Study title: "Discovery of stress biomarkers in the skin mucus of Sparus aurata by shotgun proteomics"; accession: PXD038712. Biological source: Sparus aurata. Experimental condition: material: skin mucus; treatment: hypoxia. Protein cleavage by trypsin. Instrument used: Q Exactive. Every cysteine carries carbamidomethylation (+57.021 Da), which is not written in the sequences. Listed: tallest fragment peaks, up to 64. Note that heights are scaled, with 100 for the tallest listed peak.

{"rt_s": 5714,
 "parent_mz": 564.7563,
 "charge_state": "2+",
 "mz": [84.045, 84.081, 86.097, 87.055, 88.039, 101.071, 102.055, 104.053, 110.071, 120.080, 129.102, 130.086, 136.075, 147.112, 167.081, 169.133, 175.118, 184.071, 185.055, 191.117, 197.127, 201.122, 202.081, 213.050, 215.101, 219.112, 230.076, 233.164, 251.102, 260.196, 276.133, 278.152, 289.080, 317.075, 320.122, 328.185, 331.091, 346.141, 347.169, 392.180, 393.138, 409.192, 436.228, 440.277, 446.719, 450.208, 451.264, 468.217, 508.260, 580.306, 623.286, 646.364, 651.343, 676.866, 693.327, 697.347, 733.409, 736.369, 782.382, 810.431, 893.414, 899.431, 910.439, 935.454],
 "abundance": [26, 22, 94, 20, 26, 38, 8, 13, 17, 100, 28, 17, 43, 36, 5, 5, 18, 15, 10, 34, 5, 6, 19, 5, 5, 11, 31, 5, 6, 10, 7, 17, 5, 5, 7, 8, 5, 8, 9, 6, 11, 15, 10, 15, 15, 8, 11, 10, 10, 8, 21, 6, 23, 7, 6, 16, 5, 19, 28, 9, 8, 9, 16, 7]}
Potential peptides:
#1 NDYLDVMMK (high)
Chemical formula: C48H77N11O16S2 | Monoisotopic mass: 1127.4991 Da | Precursor mass error: -0.9 ppm | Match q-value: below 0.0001 | Protein's organism: Sparus aurata | Order not shown by the fragments: N1-D2
Annotated peaks: 147.112 is y1, 278.152 is y2, 409.192 is y3, 508.260 is y4, 623.286 is y5, 736.369 is y6, 899.431 is y7, 230.076 is b2, 393.138 is b3, 129.102 is y1-H2O, 130.086 is y1-NH3, 213.050 is b2-NH3, 87.055 is a1, 202.081 is a2, 328.185 is internal LDV, 346.141 is internal DVM, 392.180 is internal DYL, 84.081 is immonium K-NH3, 86.097 is immonium L/I, 88.039 is immonium D, 104.053 is immonium M, 136.075 is immonium Y